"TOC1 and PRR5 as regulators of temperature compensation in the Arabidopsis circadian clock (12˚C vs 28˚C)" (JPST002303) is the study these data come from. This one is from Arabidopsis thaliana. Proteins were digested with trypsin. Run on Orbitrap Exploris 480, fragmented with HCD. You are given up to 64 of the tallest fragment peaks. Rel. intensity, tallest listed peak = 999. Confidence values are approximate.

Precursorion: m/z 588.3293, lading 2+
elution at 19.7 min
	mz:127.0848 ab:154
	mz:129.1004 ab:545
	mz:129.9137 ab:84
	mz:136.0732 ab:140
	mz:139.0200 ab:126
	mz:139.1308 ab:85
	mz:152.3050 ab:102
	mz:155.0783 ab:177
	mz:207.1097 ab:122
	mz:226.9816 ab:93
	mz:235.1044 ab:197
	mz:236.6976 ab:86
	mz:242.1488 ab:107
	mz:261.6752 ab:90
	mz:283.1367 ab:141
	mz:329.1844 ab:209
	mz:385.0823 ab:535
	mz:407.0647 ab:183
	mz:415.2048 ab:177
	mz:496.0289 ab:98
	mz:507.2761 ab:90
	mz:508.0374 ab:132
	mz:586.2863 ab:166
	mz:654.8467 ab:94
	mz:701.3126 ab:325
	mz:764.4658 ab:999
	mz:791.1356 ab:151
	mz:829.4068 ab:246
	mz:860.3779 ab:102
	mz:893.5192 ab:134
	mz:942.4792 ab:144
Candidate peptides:
  GPQEPPKLGPR - 60%
Precursor neutral mass: 1174.644 Da
Annotation: {"127.08": "a2", "283.14": "b3", "764.47": "y7", "893.52": "y8"}